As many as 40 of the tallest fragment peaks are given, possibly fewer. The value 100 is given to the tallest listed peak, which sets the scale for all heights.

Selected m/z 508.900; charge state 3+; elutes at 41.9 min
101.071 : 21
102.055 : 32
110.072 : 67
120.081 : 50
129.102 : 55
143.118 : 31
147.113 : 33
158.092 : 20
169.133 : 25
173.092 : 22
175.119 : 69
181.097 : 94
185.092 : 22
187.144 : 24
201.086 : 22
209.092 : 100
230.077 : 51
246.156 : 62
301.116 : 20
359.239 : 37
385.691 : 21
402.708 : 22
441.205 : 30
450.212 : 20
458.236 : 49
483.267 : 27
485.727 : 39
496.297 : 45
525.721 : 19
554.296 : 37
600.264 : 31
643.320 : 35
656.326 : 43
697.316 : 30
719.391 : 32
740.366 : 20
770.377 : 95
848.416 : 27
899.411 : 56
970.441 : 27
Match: EPVDNAENC(+57.02)HLAR
Assignment confidence: near certain
Elemental formula: C61H97N21O23S | Calculated mass: 1523.6787 Da | Matched intensity: 58% | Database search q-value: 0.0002 | Residues whose order the peaks leave open: E1-V3
Peak identities:
mz,ion
102.055,a1
110.072,immonium H
158.092,y1-NH3
173.092,internal AE-CO
175.119,y1
201.086,internal AE
209.092,b2-H2O
230.077,internal DN
246.156,y2
301.116,internal DNA
359.239,y3
385.691,y6++
441.205,b4
450.212,y7++
485.727,y8++
496.297,y4
600.264,y10++
656.326,y5
770.377,y6
899.411,y7
970.441,y8

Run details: The sample is from Sus scrofa domesticus. The digesting enzyme was trypsin. Fragmentation by HCD; spectra measured on Q Exactive HF.